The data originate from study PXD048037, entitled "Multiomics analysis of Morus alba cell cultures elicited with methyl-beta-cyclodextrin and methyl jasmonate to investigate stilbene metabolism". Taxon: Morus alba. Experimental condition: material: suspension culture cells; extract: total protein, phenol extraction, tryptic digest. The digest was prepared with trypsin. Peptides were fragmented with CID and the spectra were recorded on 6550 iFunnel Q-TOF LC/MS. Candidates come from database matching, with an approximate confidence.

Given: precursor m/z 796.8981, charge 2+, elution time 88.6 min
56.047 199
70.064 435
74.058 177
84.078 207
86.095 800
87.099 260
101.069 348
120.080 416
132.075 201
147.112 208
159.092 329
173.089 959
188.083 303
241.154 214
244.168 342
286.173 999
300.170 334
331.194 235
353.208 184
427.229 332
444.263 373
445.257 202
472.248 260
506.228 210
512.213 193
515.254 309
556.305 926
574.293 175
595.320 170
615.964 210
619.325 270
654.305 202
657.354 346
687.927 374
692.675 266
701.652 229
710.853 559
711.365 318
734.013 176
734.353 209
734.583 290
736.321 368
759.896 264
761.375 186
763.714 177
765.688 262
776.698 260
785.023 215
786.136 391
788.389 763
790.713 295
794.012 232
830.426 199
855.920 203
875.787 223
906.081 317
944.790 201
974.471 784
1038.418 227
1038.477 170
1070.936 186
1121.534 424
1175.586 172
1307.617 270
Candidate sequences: {"TALWFWMTPQSPK": "99%"}
Formula: C77H109N17O18S; Monoisotopic mass: 1591.7857 Da; Precursor error: -2.6 ppm; Intensity explained: 51%; Cleavages seen: 10 of 12; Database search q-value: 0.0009; Order taken from the database: T1-A2, P9-Q10
Annotation: b3+ 286.17, b2+ 173.09, y5+ 556.31, imm L/I 86.10, y8+ 974.47, y7+ 788.39, y11++ 710.85, imm P 70.06, y9+ 1121.53, imm F 120.08, imm Q 101.07, y6+ 657.35, y2+ 244.17, internal LW 300.17, imm W 159.09, b5+ 619.33, y10+ 1307.62, b4+ 472.25, y3+ 331.19, y1+ 147.11, y10++ 654.31, a1+ 74.06